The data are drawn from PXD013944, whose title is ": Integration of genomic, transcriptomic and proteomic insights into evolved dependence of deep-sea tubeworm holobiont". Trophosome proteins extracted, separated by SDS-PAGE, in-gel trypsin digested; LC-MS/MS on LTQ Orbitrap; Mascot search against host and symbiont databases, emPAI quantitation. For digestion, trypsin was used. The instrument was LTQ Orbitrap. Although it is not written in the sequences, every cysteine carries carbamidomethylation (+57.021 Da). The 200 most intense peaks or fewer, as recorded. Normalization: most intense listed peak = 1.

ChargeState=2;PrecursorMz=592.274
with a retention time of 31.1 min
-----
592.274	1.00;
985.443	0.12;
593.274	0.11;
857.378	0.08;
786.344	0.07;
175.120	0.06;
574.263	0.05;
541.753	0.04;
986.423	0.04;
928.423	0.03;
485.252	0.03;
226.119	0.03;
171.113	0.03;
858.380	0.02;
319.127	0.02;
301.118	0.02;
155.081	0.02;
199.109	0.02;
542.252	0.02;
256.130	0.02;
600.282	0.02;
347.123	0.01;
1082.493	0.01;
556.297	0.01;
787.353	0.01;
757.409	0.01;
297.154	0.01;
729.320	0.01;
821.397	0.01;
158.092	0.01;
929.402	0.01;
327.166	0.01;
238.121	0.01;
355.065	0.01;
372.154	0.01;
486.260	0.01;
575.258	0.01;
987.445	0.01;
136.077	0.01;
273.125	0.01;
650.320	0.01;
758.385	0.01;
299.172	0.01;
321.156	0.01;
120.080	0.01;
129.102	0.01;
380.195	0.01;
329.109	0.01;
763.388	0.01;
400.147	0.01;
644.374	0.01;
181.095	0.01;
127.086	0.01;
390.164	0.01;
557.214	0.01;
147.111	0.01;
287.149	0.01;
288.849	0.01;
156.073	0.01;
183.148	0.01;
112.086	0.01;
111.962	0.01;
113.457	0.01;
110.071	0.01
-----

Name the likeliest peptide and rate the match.
TPGAAGEDFYR [firm]

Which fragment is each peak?
  592.274 parent^2
  985.443 y9
  857.378 y7
  786.344 y6
  175.120 y1
  541.753 y10^2
  928.423 y8
  485.252 y3
  226.119 internal-PGA
  171.113 a2
  858.380 y7+i
  155.081 internal-PG
  199.109 b2
  542.252 y10^2+i
  256.130 b3
  600.282 y4
  1082.493 y10
  787.353 y6+i
  297.154 internal-PGAA
  729.320 y5
  158.092 y1-NH3
  327.166 b4
  238.121 b3-H2O
  486.260 y3+i
  136.077 immonium Y
  299.172 a4
  321.156 y2-NH3
  120.080 immonium F
  380.195 b5-H2O
  181.095 b2-H2O
  127.086 internal-PG-CO
  112.086 immonium R-NH3